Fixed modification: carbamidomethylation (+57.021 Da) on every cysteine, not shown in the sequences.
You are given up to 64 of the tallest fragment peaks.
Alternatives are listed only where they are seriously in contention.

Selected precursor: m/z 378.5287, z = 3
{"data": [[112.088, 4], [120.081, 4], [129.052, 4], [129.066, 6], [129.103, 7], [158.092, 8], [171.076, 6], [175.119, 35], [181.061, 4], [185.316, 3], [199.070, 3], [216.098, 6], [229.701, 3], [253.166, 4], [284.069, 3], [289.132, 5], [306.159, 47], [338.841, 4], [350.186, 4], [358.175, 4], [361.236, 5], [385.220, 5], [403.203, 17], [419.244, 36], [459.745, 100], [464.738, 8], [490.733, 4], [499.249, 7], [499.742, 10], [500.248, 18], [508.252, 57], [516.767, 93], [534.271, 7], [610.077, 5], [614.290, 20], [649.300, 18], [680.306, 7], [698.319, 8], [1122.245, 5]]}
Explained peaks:
- y1, 175.119
- y2, 306.159
- y3, 419.244
- y4, 534.271
- y5, 649.300
- y6++, 403.203
- y7++, 459.745
- y8++, 516.767
- b2, 216.098
- b6++, 358.175
- y1-NH3, 158.092
- y2-NH3, 289.132
- y8-NH3++, 508.252
- b2-NH3, 199.070
- LRD internal, 385.220
- LRDD internal, 500.248
- Imm-R-NH3, 112.088
Likeliest peptide: TNLRDDIMR
Match confidence: 99%
Molecular formula: C45H80N16O16S
Theoretical neutral mass: 1132.5659 Da
Intensity explained: 78%
Cleavages seen: 8 of 8
Protein: Probable ATP-dependent RNA helicase DDX6 (DDX6, P26196)
Location: 203-211
Measured neutral mass: 1132.564 Da
Order not fixed by the main ion series: none

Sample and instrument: Organism: Homo sapiens. MS2 fragmentation method: HCD.